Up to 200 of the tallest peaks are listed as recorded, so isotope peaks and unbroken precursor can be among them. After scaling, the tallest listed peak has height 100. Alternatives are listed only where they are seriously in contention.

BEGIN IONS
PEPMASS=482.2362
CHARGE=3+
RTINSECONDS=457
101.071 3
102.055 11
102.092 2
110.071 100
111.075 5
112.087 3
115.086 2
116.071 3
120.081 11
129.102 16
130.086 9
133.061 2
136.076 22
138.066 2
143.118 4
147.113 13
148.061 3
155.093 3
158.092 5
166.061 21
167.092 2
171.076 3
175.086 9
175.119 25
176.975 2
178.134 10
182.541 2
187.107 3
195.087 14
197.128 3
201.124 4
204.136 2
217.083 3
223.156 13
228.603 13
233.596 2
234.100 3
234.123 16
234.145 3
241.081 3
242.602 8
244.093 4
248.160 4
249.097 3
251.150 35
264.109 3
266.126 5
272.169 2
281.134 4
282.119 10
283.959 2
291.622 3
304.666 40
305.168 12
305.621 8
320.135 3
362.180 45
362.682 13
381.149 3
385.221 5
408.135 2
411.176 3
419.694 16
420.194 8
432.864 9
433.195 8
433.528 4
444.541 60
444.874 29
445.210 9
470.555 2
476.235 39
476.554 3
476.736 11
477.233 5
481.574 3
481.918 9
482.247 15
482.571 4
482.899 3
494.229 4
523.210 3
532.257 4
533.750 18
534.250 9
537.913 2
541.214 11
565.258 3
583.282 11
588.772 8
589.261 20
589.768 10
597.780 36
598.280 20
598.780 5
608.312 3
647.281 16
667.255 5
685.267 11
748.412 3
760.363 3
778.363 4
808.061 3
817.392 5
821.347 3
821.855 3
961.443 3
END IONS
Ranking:
* LHQDIN[Deamidated]DYNRR: confident, 99%
Mods: deamidation on N6
Elemental formula: C60H93N21O21
Mass error: +0.9 ppm
Intensity explained: 61%
Backbone bonds with an ion: 8 of 10
Source protein: E3 ubiquitin-protein ligase RNF170 (RNF170, Q96K19)
Location: 152-162
Stretches of unproven order: Y8-R10
Ions assigned: 175.12 (y1) | 304.67 (y4++) | 362.18 (y5++) | 419.69 (y6++) | 476.24 (y7++) | 533.75 (y8++) | 597.78 (y9++) | 444.54 (y10+++) | 251.15 (b2) | 158.09 (y1-NH3) | 821.35 (y6-NH3) | 411.18 (y6-NH3++) | 588.77 (y9-H2O++) | 589.26 (y9-NH3++) | 223.16 (a2) | 244.09 (QD internal) | 266.13 (HQ internal) | 381.15 (HQD internal) | 101.07 (immonium Q) | 110.07 (immonium H) | 112.09 (immonium R-NH3) | 136.08 (immonium Y) | 111.08 (immonium H M+1) | 305.17 (y4++ M+1) | 362.68 (y5++ M+1) | 420.19 (y6++ M+1) | 444.87 (y10+++ M+1) | 445.21 (y10+++ M+2) | 476.74 (y7++ M+1) | 477.23 (y7++ M+2) | 534.25 (y8++ M+1) | 589.77 (y9-NH3++ M+1) | 598.28 (y9++ M+1) | 598.78 (y9++ M+2)

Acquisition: The sample was taken from Homo sapiens. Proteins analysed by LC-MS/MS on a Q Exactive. Recorded for this sample: method: Q Exactive, LC-MS/MS. The proteins were cleaved with trypsin. The technique used to fragment the peptides was HCD.